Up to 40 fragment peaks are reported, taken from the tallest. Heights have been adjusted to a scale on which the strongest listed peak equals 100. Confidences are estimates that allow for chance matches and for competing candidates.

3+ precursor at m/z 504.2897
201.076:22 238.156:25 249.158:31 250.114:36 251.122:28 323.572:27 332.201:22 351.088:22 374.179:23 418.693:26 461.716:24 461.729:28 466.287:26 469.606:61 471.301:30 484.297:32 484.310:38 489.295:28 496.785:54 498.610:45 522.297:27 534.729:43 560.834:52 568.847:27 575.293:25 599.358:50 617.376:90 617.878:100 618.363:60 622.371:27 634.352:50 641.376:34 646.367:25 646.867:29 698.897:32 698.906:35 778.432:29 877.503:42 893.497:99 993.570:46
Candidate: NYLKVFFQRAKP
Match confidence: very high, 99%
Modifications: none
Elemental formula: C73H111N19O16
Error: +1.1 ppm
Intensity explained: 47%
Bonds covered: 8 of 11
Taxon: Mus musculus
Matched peaks:
y10 2+ 13C 617.88
y7 893.50
y10 2+ 617.38
b5 618.36
y8 2+ 496.79
y9 2+ 560.83
y5 599.36
b10 2+ 634.35
p-NH3 3+ 498.61
a2 250.11
y11 2+ 698.91
QRAK internal 484.30
y4 471.30

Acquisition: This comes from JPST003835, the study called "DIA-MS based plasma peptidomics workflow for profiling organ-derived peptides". Species: Mus musculus. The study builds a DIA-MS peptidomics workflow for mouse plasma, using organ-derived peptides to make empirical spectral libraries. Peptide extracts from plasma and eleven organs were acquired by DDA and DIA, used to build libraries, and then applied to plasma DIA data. Sample conditions: material: kidney; extract: endogenous peptide extract. A protease was not used on the sample before the peptides were measured. The peptides were measured on timsTOF HT.